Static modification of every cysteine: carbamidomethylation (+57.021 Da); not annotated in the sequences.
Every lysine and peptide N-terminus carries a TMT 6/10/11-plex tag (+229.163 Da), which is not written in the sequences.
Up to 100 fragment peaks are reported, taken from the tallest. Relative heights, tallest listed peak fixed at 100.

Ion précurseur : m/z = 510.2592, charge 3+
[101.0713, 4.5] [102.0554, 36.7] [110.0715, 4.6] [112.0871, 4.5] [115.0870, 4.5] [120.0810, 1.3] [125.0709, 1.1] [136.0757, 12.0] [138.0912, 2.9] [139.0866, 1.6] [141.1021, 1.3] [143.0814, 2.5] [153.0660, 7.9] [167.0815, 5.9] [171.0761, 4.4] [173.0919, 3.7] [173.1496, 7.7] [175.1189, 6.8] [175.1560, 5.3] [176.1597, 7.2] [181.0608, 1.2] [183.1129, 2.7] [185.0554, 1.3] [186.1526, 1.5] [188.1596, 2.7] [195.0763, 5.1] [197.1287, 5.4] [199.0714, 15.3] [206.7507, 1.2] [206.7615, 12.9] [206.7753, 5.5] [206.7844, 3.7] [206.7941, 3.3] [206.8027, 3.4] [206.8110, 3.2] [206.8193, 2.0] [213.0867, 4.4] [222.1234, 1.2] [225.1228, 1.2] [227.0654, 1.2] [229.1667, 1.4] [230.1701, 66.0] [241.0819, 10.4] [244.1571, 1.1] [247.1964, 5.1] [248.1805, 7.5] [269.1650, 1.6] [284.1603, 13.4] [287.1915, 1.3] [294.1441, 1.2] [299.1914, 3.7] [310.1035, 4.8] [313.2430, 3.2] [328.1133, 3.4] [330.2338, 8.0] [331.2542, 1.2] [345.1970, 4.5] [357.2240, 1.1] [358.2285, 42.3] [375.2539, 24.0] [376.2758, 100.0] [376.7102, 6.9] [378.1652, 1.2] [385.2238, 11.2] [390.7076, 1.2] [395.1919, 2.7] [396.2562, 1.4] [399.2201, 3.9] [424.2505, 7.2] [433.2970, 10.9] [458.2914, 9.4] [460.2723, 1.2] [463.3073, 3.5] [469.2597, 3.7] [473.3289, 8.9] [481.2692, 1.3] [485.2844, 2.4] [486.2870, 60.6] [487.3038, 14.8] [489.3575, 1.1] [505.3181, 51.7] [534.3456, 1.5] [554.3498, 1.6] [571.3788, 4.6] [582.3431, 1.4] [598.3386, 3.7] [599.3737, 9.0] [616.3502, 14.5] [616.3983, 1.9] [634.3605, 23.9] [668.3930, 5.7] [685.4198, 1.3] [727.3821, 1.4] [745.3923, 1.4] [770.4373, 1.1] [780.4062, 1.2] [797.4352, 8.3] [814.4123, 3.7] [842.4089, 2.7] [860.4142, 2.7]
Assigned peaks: imm(Q) at 101.07, imm(E) at 102.06, whole tag at 230.17, y2-H2O++ at 244.16, a1+ at 330.23, b1+ at 358.23, y1+ at 376.28, a2+ at 458.29, b2-NH3+ at 469.26, b2+ at 486.29, y2-H2O+ at 487.30, y2+ at 505.32, a3+ at 571.38, b3-NH3+ at 582.34, b3+ at 599.37, y3-H2O+ at 616.35, y3+ at 634.36, b4-H3PO4+ at 668.39, y4-H2O+ at 745.39, b5-H3PO4+ at 797.44
Interpretation: QQLS[Phospho]EEEK
Match probability: 99%
Other candidates: none close
Precursor error: -1.9 ppm | Backbone bonds with an ion: 6 of 7 | Observed mass: 1527.756 Da

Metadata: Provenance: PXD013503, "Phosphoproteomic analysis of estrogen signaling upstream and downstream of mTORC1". Sample: Homo sapiens. What were the spectra measured on? Q Exactive.